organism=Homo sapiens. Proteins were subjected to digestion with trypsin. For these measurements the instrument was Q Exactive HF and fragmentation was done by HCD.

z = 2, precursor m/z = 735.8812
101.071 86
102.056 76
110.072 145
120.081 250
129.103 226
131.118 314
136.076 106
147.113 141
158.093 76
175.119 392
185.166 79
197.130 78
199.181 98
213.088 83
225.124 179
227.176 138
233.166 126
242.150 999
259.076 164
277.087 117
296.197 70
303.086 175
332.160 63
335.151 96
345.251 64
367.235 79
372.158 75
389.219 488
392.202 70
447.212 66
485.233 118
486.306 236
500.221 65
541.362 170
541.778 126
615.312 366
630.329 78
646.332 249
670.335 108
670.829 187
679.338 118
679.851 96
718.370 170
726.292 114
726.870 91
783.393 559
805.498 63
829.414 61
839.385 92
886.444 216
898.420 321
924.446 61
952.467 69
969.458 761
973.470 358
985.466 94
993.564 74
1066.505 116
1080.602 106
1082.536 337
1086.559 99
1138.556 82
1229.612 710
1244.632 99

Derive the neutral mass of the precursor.
Computed: 1469.748 Da. Method: (m/z − 1.00728) × 2.

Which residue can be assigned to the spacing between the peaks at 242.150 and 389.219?
Observed 147.069, residue mass 147.068, matched to phenylalanine (F).

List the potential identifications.
1. LQFIADHC(cam)PTLR (99%)

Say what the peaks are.
  175.119 y1
  486.306 y4
  646.332 y5
  783.393 y6
  392.202 y6²⁺
  898.420 y7
  969.458 y8
  485.233 y8²⁺
  1082.536 y9
  541.778 y9²⁺
  1229.612 y10
  615.312 y10²⁺
  679.338 y11²⁺
  242.150 b2
  389.219 b3
  985.466 b8
  158.093 y1-NH3
  670.335 y11-H2O²⁺
  670.829 y11-NH3²⁺
  225.124 b2-NH3
  726.870 parent-H2O²⁺
  101.071 imm Q
  110.072 imm H
  120.081 imm F

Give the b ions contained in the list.
b2, b3 and b8.

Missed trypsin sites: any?
No missed sites.

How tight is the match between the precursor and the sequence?
Using the theoretical m/z of 735.8797, one obtains an error of +2.0 ppm.